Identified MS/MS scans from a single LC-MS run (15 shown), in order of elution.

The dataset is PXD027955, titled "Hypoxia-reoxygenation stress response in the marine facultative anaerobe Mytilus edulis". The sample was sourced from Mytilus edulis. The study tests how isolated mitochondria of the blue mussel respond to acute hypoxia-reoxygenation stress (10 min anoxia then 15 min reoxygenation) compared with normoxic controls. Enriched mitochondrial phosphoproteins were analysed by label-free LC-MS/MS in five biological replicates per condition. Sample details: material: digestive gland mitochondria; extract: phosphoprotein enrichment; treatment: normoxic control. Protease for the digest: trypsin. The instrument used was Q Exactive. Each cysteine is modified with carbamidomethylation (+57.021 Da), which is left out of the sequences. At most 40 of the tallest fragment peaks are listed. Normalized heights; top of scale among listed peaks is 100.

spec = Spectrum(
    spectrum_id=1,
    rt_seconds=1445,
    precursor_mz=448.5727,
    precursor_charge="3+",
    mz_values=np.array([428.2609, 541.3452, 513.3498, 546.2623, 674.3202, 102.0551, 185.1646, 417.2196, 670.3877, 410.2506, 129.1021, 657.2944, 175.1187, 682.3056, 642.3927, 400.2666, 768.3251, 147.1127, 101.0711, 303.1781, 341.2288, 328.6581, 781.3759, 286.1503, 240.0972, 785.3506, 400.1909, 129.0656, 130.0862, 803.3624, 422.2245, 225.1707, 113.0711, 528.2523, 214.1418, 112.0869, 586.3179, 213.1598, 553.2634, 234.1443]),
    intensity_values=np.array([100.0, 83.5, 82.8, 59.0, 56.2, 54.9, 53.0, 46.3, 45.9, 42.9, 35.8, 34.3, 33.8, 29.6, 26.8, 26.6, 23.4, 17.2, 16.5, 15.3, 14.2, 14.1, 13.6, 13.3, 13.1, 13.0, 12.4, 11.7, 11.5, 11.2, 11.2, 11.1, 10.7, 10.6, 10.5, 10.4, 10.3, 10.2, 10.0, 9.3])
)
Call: RLASLEQENQR (confidence 99%)
Modifications: none | Elemental formula: C54H94N20O20 | Theoretical neutral mass: 1342.6953 Da | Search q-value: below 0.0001
Assignments:
y1 175.1187
y2 303.1781
y3 417.2196
y4 546.2623
y5 674.3202
y6 803.3624
b3 341.2288
b4 428.2609
b5 541.3452
b6 670.3877
y2-NH3 286.1503
y3-NH3 400.1909
y4-H2O 528.2523
y5-NH3 657.2944
y5-H2O 2+ 328.6581
y6-H2O 785.3506
b4-H2O 410.2506
a4 400.2666
a5 513.3498
a6 642.3927
immonium Q 101.0711
immonium E 102.0551
immonium R-NH3 112.0869

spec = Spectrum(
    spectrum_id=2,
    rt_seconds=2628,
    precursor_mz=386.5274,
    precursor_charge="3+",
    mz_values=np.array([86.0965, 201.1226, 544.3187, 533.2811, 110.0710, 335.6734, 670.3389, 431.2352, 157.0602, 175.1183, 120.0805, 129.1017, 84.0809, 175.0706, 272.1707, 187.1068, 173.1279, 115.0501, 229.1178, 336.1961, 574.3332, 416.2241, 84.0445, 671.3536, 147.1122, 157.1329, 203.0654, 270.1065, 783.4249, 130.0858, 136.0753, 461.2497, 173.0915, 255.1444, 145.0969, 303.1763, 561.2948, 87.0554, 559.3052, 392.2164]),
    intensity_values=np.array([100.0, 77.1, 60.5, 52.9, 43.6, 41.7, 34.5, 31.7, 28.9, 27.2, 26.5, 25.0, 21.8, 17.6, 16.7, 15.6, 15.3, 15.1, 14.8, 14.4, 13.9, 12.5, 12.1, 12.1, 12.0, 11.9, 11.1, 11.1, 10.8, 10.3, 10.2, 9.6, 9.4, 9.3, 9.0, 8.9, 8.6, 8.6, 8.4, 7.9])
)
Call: SDTALHFNPR (confidence 99%)
Modifications: none | Elemental formula: C50H76N16O16 | Theoretical neutral mass: 1156.5625 Da | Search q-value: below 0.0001
Assignments:
y1 175.1183
y2 272.1707
y4 533.2811
y5 670.3389
y5 2+ 335.6734
y6 783.4249
y6 2+ 392.2164
b2 203.0654
y2-NH3 255.1444
a2 175.0706
TA-CO internal 145.0969
TA internal 173.0915
immonium L/I 86.0965
immonium N 87.0554
immonium H 110.0710
immonium F 120.0805

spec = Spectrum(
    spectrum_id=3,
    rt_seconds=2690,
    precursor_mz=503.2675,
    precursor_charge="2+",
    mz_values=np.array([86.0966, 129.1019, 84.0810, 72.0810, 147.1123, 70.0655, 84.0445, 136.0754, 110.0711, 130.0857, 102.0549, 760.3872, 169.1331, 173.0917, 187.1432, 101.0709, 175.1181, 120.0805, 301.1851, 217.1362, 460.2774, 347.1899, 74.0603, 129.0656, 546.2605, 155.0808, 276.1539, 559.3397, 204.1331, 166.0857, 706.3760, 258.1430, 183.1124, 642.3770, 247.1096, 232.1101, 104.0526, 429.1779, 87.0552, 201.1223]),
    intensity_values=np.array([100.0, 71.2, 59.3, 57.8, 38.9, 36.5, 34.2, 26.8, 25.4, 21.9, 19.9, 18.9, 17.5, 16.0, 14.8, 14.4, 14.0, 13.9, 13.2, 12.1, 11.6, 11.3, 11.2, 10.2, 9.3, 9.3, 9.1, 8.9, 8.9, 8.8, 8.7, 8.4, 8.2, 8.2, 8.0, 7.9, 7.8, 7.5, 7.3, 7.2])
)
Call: EAVM(ox)VLAEK (confidence 99%)
Modifications: oxidation on M4 | Elemental formula: C43H76N10O15S | Theoretical neutral mass: 1004.5212 Da | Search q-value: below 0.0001
Assignments:
y1 147.1123
y2 276.1539
y3 347.1899
y4 460.2774
y5 559.3397
y6 706.3760
b5 546.2605
y1-H2O 129.1019
y1-NH3 130.0857
y2-H2O 258.1430
y6-CH4SO 642.3770
b4-H2O 429.1779
a1 102.0549
a2 173.0917
VM(ox) internal 247.1096
immonium V 72.0810
immonium E-H2O 84.0445
immonium K-NH3 84.0810
immonium L/I 86.0966
immonium M 104.0526

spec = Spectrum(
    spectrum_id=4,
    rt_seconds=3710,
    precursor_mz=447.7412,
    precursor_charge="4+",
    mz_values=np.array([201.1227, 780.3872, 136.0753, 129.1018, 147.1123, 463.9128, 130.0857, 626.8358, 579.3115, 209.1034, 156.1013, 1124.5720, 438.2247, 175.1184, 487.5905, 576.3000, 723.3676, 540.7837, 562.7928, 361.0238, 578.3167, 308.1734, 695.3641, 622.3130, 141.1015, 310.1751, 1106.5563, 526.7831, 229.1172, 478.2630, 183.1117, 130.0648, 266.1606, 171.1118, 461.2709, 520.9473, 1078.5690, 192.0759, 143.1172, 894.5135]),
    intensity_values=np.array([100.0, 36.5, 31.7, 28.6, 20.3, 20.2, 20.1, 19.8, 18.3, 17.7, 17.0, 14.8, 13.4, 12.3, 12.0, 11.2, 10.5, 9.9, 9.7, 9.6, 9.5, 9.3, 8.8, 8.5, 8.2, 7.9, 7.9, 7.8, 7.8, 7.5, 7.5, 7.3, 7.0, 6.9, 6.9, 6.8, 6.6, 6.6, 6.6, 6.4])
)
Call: DIVAHKDDFARPLYK (confidence 99%)
Modifications: none | Elemental formula: C82H126N22O23 | Theoretical neutral mass: 1786.9366 Da | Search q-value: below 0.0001
Assignments:
y1 147.1123
y2 310.1751
y7 894.5135
y9 1124.5720
y9 2+ 562.7928
y10 2+ 626.8358
y11 2+ 695.3641
y11 3+ 463.9128
y12 3+ 487.5905
b2 229.1172
y1-H2O 129.1018
y1-NH3 130.0857
y9-H2O 1106.5563
a2 201.1227
VA-CO internal 143.1172
VA internal 171.1118
AH internal 209.1034
HK internal 266.1606
VAH internal 308.1734
immonium Y 136.0753

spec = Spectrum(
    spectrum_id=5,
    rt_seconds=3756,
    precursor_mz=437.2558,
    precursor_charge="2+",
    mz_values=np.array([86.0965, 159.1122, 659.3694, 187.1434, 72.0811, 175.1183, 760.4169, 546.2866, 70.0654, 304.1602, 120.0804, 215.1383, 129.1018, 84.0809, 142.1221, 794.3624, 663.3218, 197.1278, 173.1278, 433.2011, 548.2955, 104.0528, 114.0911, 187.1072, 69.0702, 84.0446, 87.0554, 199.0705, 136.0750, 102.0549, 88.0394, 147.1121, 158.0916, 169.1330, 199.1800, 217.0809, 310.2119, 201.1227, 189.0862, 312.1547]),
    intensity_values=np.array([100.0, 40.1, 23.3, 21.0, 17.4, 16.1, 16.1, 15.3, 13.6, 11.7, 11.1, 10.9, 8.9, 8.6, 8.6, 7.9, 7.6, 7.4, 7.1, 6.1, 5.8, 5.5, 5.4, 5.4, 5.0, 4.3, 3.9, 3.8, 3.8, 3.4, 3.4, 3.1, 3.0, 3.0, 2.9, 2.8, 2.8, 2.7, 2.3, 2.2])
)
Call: ITLLEER (confidence 99%)
Modifications: none | Elemental formula: C38H68N10O13 | Theoretical neutral mass: 872.4967 Da | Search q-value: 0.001
Assignments:
y1 175.1183
y2 304.1602
y3 433.2011
y4 546.2866
y5 659.3694
y6 760.4169
b2 215.1383
y1-NH3 158.0916
b2-H2O 197.1278
b3-H2O 310.2119
a2 187.1434
immonium E-H2O 84.0446
immonium L/I 86.0965
immonium E 102.0549

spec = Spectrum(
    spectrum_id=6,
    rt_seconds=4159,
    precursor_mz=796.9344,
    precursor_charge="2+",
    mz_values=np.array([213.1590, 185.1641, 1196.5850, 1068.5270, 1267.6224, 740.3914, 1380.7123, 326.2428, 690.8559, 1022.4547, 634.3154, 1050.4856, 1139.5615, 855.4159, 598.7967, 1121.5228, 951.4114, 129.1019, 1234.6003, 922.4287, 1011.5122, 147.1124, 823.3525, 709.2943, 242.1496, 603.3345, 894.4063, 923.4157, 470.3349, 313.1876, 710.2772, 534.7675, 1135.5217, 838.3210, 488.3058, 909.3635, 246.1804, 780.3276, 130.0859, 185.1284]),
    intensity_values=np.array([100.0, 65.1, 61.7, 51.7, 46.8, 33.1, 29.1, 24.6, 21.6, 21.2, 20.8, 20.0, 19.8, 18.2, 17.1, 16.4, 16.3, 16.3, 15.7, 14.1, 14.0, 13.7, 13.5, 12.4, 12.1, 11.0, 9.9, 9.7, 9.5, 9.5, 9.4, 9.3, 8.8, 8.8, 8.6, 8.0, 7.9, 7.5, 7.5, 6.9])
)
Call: IVLAGAGGVDHDELVK (confidence 99%)
Modifications: none | Elemental formula: C70H117N19O23 | Theoretical neutral mass: 1591.8570 Da | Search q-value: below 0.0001
Assignments:
y1 147.1124
y2 246.1804
y4 488.3058
y5 603.3345
y6 740.3914
y7 855.4159
y9 1011.5122
y10 1068.5270
y10 2+ 534.7675
y11 1139.5615
y12 1196.5850
y12 2+ 598.7967
y13 1267.6224
y13 2+ 634.3154
y14 1380.7123
y14 2+ 690.8559
b2 213.1590
b3 326.2428
b13 1234.6003
y1-H2O 129.1019
y1-NH3 130.0859
a2 185.1641
LA internal 185.1284
LAG internal 242.1496
LAGA internal 313.1876

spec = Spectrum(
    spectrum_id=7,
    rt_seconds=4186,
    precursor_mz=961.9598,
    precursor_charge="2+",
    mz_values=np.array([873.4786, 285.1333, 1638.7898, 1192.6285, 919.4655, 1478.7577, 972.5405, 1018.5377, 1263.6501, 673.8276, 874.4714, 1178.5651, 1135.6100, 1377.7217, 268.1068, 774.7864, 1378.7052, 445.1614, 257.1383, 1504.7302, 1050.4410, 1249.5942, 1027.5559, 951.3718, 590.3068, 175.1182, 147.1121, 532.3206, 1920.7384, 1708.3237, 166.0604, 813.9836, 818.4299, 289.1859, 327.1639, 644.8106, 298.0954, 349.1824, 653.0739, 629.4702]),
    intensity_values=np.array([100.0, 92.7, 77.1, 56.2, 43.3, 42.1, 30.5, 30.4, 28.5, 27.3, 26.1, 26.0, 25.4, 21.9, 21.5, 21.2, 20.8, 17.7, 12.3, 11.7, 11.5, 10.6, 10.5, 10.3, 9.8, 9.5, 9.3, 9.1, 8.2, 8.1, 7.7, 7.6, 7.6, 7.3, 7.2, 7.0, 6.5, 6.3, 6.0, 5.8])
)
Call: FHCTNAGYVPSNILSSR (confidence 99%)
Modifications: only the fixed ones | Elemental formula: C83H127N25O26S | Theoretical neutral mass: 1921.9105 Da | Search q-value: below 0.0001
Assignments:
y1 175.1182
y3 349.1824
y8 873.4786
y9 972.5405
y10 1135.6100
y11 1192.6285
y12 1263.6501
y13 1377.7217
y14 1478.7577
y15 1638.7898
b2 285.1333
b3 445.1614
b8 951.3718
b9 1050.4410
a2 257.1383
HC internal 298.0954

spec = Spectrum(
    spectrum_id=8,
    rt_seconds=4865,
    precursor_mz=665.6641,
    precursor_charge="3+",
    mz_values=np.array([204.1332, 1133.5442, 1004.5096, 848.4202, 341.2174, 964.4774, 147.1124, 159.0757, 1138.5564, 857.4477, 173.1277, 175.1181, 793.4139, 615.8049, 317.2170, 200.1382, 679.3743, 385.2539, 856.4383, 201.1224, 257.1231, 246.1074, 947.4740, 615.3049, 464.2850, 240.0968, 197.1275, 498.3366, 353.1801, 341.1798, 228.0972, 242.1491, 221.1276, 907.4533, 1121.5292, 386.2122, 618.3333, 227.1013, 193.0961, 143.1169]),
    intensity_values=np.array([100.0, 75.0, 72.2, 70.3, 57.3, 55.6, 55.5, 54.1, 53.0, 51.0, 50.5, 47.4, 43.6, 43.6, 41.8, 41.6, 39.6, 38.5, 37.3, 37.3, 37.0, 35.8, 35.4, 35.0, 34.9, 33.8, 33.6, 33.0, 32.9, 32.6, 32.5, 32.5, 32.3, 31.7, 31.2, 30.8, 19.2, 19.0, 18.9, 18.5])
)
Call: SASLQQIESSGNNNTFLGK (confidence 99%)
Modifications: none | Elemental formula: C83H135N25O32 | Theoretical neutral mass: 1993.9705 Da | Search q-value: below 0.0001
Assignments:
y1 147.1124
y2 204.1332
y3 317.2170
y4 464.2850
y6 679.3743
y7 793.4139
y8 907.4533
y9 964.4774
y11 1138.5564
b2 159.0757
b3 246.1074
b6 615.3049
y11-NH3 1121.5292
b3-H2O 228.0972
b4-H2O 341.1798
SL-CO internal 173.1277
SL internal 201.1224
LQ internal 242.1491
QQ internal 257.1231

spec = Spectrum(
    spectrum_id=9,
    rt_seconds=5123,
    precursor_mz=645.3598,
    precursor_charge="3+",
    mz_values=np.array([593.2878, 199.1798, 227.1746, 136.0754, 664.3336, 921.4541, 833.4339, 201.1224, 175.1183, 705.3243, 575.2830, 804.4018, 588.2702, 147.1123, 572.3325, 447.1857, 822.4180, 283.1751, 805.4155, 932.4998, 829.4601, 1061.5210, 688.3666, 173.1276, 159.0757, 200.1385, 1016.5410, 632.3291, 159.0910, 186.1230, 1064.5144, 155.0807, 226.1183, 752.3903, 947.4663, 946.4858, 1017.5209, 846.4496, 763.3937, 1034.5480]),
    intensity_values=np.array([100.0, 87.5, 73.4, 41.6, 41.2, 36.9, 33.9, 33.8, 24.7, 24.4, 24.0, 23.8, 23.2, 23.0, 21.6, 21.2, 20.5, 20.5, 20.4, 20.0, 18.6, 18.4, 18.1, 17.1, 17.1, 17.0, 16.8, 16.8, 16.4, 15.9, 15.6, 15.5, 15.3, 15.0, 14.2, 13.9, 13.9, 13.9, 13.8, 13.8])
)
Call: LLVPGKYEISAVAPGYEK (confidence 90%)
Modifications: none | Elemental formula: C91H144N20O26 | Theoretical neutral mass: 1933.0561 Da | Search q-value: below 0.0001
Assignments:
y1 147.1123
y5 593.2878
y6 664.3336
y7 763.3937
y9 921.4541
y10 1034.5480
b2 227.1746
y5-H2O 575.2830
y10-H2O 1016.5410
y10-NH3 1017.5209
a2 199.1798
PG internal 155.0807
SA internal 159.0757
IS-CO internal 173.1276
GK internal 186.1230
IS internal 201.1224
APG internal 226.1183
PGK internal 283.1751
PGYE internal 447.1857
PGKYEI internal 688.3666
immonium Y 136.0754

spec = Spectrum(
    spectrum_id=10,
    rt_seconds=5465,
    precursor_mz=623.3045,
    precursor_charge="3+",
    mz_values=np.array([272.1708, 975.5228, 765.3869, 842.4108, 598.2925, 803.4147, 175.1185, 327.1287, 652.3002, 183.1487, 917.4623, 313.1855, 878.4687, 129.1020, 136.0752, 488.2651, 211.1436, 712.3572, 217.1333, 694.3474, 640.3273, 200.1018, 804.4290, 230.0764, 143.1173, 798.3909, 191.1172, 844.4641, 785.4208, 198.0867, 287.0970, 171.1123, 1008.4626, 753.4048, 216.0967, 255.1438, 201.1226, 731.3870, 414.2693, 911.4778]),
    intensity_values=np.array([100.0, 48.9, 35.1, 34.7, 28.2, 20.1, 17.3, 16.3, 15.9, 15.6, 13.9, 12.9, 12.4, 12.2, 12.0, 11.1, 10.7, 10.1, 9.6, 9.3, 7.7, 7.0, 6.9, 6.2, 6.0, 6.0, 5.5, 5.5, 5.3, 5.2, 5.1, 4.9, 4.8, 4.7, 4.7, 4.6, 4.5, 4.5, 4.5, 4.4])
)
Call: QALLGGGDAQDPFPNDPR (confidence 90%)
Modifications: none | Elemental formula: C80H122N24O28 | Theoretical neutral mass: 1866.8860 Da | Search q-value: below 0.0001
Assignments:
y1 175.1185
y2 272.1708
y5 598.2925
y7 842.4108
b2 200.1018
b3 313.1855
b8 712.3572
y2-NH3 255.1438
b8-H2O 694.3474
b9-H2O 765.3869
b11-H2O 1008.4626
LG-CO internal 143.1173
LG internal 171.1123
ND internal 230.0764
GGGD internal 287.0970
PND internal 327.1287

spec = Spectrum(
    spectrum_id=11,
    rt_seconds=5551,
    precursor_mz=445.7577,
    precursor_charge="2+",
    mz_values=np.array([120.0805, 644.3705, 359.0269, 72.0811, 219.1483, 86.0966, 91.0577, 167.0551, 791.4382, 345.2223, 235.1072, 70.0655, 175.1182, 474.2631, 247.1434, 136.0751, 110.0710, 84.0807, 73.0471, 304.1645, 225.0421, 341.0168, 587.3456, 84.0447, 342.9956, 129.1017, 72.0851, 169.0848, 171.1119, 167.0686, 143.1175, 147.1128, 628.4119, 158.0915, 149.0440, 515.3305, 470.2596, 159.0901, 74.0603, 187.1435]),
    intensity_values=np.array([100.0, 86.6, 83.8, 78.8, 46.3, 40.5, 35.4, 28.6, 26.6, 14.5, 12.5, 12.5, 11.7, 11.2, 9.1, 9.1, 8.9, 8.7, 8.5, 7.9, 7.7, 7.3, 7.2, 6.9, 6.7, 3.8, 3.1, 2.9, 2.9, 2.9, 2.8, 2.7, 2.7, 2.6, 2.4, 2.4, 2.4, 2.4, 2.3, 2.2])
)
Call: VFGLEGLR (confidence 99%)
Modifications: none | Elemental formula: C41H67N11O11 | Theoretical neutral mass: 889.5022 Da | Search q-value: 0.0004
Assignments:
y1 175.1182
y3 345.2223
y4 474.2631
y5 587.3456
y6 644.3705
y7 791.4382
b2 247.1434
b3 304.1645
y1-NH3 158.0915
a2 219.1483
GL-CO internal 143.1175
GL internal 171.1119
immonium V 72.0811
immonium E-H2O 84.0447
immonium L/I 86.0966
immonium F 120.0805

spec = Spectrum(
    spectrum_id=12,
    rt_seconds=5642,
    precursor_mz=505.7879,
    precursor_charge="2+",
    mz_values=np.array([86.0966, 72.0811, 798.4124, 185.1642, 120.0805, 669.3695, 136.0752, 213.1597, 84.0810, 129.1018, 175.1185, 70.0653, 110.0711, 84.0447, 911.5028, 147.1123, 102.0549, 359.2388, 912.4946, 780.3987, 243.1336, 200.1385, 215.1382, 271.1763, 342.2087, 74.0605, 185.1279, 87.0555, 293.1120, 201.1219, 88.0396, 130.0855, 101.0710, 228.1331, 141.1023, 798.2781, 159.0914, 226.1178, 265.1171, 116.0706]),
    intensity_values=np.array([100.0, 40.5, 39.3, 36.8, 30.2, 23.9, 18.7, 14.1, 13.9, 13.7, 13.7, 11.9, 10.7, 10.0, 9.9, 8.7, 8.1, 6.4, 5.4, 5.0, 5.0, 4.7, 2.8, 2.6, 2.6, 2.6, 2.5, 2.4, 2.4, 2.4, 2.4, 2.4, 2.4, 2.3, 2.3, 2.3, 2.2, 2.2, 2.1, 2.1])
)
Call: VLEYFAIR (confidence 99%)
Modifications: none | Elemental formula: C49H75N11O12 | Theoretical neutral mass: 1009.5597 Da | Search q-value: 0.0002
Assignments:
y1 175.1185
y3 359.2388
y5 669.3695
y6 798.4124
y7 911.5028
b2 213.1597
y2-NH3 271.1763
y6-H2O 780.3987
a2 185.1642
AI internal 185.1279
LE-CO internal 215.1382
LE internal 243.1336
EY-CO internal 265.1171
EY internal 293.1120
immonium V 72.0811
immonium E-H2O 84.0447
immonium L/I 86.0966
immonium E 102.0549
immonium F 120.0805
immonium Y 136.0752

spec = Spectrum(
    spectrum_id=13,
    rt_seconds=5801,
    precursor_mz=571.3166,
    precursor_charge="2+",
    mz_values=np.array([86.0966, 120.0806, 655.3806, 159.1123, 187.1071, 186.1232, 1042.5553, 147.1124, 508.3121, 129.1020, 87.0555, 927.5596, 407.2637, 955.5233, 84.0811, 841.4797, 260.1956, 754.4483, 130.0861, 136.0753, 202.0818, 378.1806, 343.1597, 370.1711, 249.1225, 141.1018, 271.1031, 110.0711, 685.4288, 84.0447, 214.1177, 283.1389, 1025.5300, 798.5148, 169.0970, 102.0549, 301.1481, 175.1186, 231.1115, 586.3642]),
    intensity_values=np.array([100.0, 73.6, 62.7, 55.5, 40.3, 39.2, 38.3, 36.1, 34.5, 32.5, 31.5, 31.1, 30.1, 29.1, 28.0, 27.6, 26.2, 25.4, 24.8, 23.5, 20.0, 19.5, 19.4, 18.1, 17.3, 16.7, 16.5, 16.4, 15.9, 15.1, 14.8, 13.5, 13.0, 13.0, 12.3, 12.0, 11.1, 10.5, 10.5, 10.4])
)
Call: VSNSVFTFLK (confidence 99%)
Modifications: none | Elemental formula: C54H84N12O15 | Theoretical neutral mass: 1140.6179 Da | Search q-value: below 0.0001
Assignments:
y1 147.1124
y2 260.1956
y3 407.2637
y4 508.3121
y5 655.3806
y6 754.4483
y7 841.4797
y8 955.5233
y9 1042.5553
b2 187.1071
b3 301.1481
y1-H2O 129.1020
y1-NH3 130.0861
y9-NH3 1025.5300
b2-H2O 169.0970
b3-H2O 283.1389
b4-H2O 370.1711
a2 159.1123
SN internal 202.0818
FT-H2O internal 231.1115
FT internal 249.1225
immonium K-NH3 84.0811
immonium L/I 86.0966
immonium N 87.0555
immonium F 120.0806

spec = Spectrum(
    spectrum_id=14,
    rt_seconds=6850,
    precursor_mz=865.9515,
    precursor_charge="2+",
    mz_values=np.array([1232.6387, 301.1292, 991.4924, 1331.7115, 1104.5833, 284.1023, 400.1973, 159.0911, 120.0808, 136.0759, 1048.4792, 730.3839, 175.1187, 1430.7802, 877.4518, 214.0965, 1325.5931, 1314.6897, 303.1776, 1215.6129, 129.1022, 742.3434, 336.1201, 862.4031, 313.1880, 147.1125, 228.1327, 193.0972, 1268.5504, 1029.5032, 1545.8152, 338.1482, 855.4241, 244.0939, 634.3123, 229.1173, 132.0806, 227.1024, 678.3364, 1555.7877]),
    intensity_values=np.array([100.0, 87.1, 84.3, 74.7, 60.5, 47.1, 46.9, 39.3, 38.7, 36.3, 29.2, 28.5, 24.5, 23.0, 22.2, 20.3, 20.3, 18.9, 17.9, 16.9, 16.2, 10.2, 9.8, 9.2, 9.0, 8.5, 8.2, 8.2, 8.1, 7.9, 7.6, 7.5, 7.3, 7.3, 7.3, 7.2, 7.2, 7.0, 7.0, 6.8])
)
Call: WNVVQINFGQIEQR (confidence 99%)
Modifications: none | Elemental formula: C78H119N23O22 | Theoretical neutral mass: 1729.8900 Da | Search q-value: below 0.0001
Assignments:
y1 175.1187
y2 303.1776
y6 730.3839
y7 877.4518
y8 991.4924
y9 1104.5833
y10 1232.6387
y11 1331.7115
y12 1430.7802
b2 301.1292
b3 400.1973
y10-NH3 1215.6129
y11-NH3 1314.6897
b2-NH3 284.1023
VQ internal 228.1327
NVV internal 313.1880
immonium F 120.0808
immonium W 159.0911

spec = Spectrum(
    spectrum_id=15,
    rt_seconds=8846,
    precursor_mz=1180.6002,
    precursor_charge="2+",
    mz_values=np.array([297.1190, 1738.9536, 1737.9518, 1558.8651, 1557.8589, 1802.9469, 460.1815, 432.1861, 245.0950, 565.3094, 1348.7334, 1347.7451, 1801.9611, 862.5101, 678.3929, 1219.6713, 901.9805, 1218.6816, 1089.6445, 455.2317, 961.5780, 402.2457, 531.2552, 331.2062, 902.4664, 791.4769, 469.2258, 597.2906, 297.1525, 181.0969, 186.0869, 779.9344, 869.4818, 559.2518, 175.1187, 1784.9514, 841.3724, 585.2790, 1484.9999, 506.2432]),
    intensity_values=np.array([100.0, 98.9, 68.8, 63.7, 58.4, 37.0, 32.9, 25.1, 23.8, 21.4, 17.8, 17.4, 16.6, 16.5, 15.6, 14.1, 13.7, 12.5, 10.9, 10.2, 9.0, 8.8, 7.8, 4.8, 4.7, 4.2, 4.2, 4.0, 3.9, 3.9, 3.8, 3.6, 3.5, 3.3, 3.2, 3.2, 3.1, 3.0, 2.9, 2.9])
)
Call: (pyro)-QGQYVPM(ox)PIEEQVAIIYAGVR (confidence 99%)
Modifications: cyclisation to pyroglutamate on the N-terminus and oxidation on M7 | Elemental formula: C107H166N26O32S | Theoretical neutral mass: 2359.1882 Da | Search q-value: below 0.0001
Assignments:
y1 175.1187
y3 331.2062
y4 402.2457
y5 565.3094
y6 678.3929
y7 791.4769
y8 862.5101
y9 961.5780
y10 1089.6445
y11 1218.6816
y14 1557.8589
y16 1801.9611
b3 297.1190
b4 460.1815
b5 559.2518
y16-CH4SO 1737.9518
a4 432.1861
a5 531.2552
GQ internal 186.0869
PM(ox) internal 245.0950
PM(ox)PI internal 455.2317
PIEE internal 469.2258
PIEEQ internal 597.2906
y14 isotope 1558.8651
y16-CH4SO isotope 1738.9536